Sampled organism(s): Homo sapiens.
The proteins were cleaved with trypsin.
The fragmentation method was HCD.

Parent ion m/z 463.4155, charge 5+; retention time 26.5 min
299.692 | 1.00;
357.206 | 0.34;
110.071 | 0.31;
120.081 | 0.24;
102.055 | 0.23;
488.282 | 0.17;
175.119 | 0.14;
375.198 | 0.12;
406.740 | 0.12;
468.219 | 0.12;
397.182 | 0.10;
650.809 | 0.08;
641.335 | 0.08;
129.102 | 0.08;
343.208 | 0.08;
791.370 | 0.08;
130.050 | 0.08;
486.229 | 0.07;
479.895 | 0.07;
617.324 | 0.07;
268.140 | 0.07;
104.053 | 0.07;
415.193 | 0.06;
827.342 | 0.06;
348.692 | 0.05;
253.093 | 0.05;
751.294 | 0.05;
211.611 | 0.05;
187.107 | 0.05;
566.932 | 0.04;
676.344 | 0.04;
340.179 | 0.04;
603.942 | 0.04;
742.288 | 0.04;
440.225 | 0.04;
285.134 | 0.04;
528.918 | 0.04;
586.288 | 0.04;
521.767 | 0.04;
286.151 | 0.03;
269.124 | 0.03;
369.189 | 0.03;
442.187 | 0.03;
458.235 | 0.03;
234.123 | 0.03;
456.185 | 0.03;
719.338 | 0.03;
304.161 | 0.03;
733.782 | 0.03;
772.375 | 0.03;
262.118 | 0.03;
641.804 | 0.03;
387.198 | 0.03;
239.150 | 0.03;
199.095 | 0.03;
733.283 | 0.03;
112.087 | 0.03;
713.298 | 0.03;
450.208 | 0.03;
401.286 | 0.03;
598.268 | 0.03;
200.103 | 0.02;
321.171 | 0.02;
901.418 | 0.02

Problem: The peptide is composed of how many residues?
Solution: 19 residues in total.

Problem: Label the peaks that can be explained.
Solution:
y1	175.119
y3	343.208
y5++	299.692
y6++	357.206
y7++	406.740
y9++	521.767
y10++	586.288
y11++	650.809
y12++	719.338
y12+++	479.895
y13+++	528.918
y14+++	566.932
b2	286.151
b3	415.193
b4	486.229
b12++	751.294
y6-NH3++	348.692
y11-H2O++	641.804
b2-H2O	268.140
b2-NH3	269.124
b3-H2O	397.182
b3-H2O++	199.095
b4-H2O	468.219
b12-H2O++	742.288
a1	102.055
a3	387.198
a4	458.235
NF-CO internal	234.123
NF internal	262.118
FH internal	285.134
immonium H	110.071
immonium R-NH3	112.087
immonium F	120.081

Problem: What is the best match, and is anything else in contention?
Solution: EREAENFHEEDDVDVRPAR
Est. probability: 99%
Alternatives: nothing close

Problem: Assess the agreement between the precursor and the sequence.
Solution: The m/z should be 463.4156 in theory, so the error is -0.3 ppm.